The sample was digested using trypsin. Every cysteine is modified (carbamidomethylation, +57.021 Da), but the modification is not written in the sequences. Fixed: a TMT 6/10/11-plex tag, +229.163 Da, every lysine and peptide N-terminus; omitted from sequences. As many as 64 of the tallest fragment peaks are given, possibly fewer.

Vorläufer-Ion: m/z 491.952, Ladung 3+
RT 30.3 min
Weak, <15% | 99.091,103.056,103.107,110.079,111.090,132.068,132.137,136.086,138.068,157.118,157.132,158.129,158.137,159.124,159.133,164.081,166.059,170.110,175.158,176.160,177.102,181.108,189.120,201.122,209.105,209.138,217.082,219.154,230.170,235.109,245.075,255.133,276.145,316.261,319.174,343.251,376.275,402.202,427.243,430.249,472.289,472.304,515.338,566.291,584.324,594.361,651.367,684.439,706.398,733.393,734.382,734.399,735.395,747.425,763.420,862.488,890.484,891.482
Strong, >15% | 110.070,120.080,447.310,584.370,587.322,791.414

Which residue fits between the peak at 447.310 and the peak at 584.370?
That is a gap of 137.060, so it matches histidine (H) (residue mass 137.059).

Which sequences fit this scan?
{"IEDFGVHAK": 0.99}

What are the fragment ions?
y1 at 376.28; y2 at 447.31; y3 at 584.37; b1 at 343.25; b2 at 472.30; b3 at 587.32; b4 at 734.40; b5 at 791.41; b6 at 890.48; a4 at 706.40; a5 at 763.42; a6 at 862.49; ED-CO internal at 217.08; ED internal at 245.08; H immonium at 110.07; F immonium at 120.08; intact tag at 230.17

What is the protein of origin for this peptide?
COP9 signalosome complex subunit 5 (HaLaN_24442, A0A6A0A4T6, Haematococcus lacustris), residues 86 to 94.